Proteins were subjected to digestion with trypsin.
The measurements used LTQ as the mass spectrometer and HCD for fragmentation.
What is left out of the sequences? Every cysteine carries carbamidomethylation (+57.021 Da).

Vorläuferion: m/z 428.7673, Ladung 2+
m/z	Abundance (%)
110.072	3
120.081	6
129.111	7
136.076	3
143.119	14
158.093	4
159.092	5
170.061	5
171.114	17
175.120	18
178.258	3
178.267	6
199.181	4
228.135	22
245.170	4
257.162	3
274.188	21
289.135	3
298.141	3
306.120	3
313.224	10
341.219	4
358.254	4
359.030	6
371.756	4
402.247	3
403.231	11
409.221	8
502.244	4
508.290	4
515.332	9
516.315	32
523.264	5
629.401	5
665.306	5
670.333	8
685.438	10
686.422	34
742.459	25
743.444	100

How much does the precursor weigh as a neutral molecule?
Neutral mass: 855.520 Da; formula: (m/z − 1.00728) × 2.

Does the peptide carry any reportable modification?
Yes. The peptide carries the following: deamidation on Q6.

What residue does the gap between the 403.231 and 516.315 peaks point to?
The match is leucine or isoleucine (L/I): gap 113.084, residue mass 113.084.

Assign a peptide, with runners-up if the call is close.
LGGLLQ[+0.9840]VR
Match probability: 98%
Next best: none

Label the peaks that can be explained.
y1: 175.12
y2: 274.19
y3: 403.23
y4: 516.32
y5: 629.40
y6: 686.42
y7: 743.44
b2: 171.11
b3: 228.14
b4: 341.22
y1-NH3: 158.09
y2-NH3: 257.16
a2: 143.12
a4: 313.22

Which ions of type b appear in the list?
b2, b3 and b4.